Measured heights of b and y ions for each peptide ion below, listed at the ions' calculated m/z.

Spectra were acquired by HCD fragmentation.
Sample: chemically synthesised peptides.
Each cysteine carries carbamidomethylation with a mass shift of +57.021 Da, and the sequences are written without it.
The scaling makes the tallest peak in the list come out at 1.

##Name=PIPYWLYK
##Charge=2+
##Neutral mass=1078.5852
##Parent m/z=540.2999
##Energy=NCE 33
147.113	0.185 [y1]
211.144	0.276 [b2]
310.176	0.161 [y2]
423.260	0.219 [y3]
435.231	0.204 [y6(2+)]
609.340	0.195 [y4]
772.403	0.150 [y5]
869.456	1.000 [y6]
$$$$

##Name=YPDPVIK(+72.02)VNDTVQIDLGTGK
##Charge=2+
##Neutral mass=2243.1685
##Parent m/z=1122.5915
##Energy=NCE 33
147.113	0.208 [y1]
204.134	0.100 [y2]
305.182	0.126 [y3]
362.203	0.171 [y4]
376.150	0.167 [b3]
475.287	0.113 [y5]
572.271	0.156 [b5]
590.314	0.216 [y6]
685.356	0.293 [b6]
703.398	0.109 [y7]
831.457	0.145 [y8]
1031.573	0.158 [y10]
1260.643	0.146 [y12]
1359.711	0.100 [y13]
1559.828	1.000 [y14]
$$$$

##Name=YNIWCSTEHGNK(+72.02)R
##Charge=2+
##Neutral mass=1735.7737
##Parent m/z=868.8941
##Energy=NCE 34
175.119	0.348 [y1]
278.114	1.000 [b2]
375.235	0.069 [y2]
391.198	0.209 [b3]
546.299	0.222 [y4]
683.358	0.204 [y5]
812.401	0.115 [y6]
913.449	0.169 [y7]
1000.481	0.351 [y8]
$$$$